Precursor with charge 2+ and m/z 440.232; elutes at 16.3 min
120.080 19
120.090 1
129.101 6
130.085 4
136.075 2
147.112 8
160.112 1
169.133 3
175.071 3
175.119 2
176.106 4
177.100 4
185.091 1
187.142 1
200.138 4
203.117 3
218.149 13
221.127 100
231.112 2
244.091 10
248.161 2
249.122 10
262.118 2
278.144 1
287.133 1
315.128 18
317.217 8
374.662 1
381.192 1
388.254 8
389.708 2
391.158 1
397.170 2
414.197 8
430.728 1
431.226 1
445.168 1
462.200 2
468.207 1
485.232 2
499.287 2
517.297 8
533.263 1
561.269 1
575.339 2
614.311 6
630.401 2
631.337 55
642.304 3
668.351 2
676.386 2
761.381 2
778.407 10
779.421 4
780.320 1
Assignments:
y1 147.112
y2 218.149
y3 317.217
y4 388.254
y5 517.297
y6 631.337
y7 778.407
y7(2+) 389.708
b2 249.122
y1-H2O 129.101
y1-NH3 130.085
y2-H2O 200.138
y5-H2O 499.287
y6-NH3 614.311
y7-NH3 761.381
y7-NH3(2+) 381.192
b2-H2O 231.112
a2 221.127
p-H2O(2+) 431.226
int. NE 244.091
int. FN 262.118
int. NEA 315.128
int. FNE 391.158
int. NEAV 414.197
int. FNEA 462.200
imm(F) 120.080
Call: TFNEAVAK - 99%
Mods: none | Elemental formula: C39H62N10O13 | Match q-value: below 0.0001 | Species: Caenorhabditis elegans | Neutral mass: 878.449 Da | Residues the ladder does not order: none

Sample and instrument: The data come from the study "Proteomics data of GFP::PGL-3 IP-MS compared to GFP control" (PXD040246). Species sampled: Caenorhabditis elegans. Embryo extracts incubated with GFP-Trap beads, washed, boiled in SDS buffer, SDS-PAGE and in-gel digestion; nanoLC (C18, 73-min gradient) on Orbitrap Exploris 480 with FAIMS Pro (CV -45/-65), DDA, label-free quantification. Recorded for this sample: material: embryos; treatment: heat stress (26 °C); extract: GFP-Trap immunoprecipitation. Protein cleavage by trypsin. Instrument: Orbitrap Exploris 480, HCD.